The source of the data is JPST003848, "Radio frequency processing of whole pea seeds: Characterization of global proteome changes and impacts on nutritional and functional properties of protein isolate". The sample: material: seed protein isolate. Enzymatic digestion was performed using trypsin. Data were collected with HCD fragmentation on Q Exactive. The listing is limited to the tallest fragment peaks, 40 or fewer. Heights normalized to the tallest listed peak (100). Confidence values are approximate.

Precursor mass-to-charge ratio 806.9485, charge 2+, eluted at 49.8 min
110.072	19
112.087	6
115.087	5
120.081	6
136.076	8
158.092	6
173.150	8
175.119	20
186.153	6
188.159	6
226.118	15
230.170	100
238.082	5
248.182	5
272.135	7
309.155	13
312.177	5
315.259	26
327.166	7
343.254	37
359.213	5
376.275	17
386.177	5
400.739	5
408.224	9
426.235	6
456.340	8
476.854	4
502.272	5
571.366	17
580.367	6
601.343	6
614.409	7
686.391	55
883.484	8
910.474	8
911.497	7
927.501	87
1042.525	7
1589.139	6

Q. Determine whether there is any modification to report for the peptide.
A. Yes. Reportable: a TMT 6/10/11-plex tag on the N-terminus.

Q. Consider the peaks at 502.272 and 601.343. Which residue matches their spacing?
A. The separation is 99.071, consistent with valine (V) at residue mass 99.068.

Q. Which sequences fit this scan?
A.
1. [TMT6plex]-LIDDPQTVVNNR [0.99]

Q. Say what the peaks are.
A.
- 112.087: imm(R-NH3)
- 158.092: y1-NH3
- 175.119: y1
- 226.118: int. PQ
- 230.170: cleaved tag
- 272.135: y2-NH3
- 309.155: int. PQT-H2O
- 315.259: a1
- 327.166: int. PQT
- 343.254: b1
- 386.177: y3-NH3
- 426.235: int. PQTV
- 456.340: b2
- 502.272: y4
- 571.366: b3
- 601.343: y5
- 686.391: b4
- 910.474: y8-NH3
- 911.497: b6
- 927.501: y8
- 1042.525: y9

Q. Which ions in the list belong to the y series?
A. y1, y4, y5, y8 and y9.

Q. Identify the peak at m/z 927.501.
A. Identity of m/z 927.501: y8 - the last 8 residues (PQTVVNNR), charge 1+.

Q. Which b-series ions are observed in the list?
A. b1, b2, b3, b4 and b6.